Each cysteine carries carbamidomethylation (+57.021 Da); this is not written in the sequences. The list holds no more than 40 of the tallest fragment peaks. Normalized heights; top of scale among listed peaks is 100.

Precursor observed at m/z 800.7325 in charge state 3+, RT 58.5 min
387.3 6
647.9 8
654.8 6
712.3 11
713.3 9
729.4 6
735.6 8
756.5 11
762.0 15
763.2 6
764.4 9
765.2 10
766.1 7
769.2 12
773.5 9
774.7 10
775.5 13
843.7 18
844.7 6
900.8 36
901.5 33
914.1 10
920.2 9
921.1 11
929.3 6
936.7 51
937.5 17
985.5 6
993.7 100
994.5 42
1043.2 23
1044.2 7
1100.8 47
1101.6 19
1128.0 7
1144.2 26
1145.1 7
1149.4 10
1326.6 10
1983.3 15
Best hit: LSDVNADYVEAYFKPLGNQTR
ID confidence: secure
Also possible: none
Molecular formula: C107H162N28O35
Precursor mass error: -0.0 ppm
Share of listed intensity explained: 51%
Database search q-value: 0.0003
From protein: 3-hydroxyisobutyryl-CoA hydrolase (C4B63_20g213, A0A2V2VHV7)
Protein's organism: Trypanosoma cruzi
Observed mass: 2399.176 Da
Residues whose order the peaks leave open: A11-R21
Peak labels: y11(2+) = 647.9, y12(2+) = 712.3, b13-H2O(2+) = 735.6, y13(2+) = 762.0, y14(2+) = 843.7, y15(2+) = 900.8, y16(2+) = 936.7, y17(2+) = 993.7, y18(2+) = 1043.2, y19(2+) = 1100.8, y20(2+) = 1144.2

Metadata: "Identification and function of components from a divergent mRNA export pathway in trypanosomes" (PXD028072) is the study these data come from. Sample origin: Trypanosoma cruzi Dm28c. The sample: strain: Dm28c; genotype: wild type. Digestion protease: trypsin. Instrument for these spectra: LTQ Orbitrap XL ETD. Fragments were measured at unit resolution, so match them within 0.5 m/z.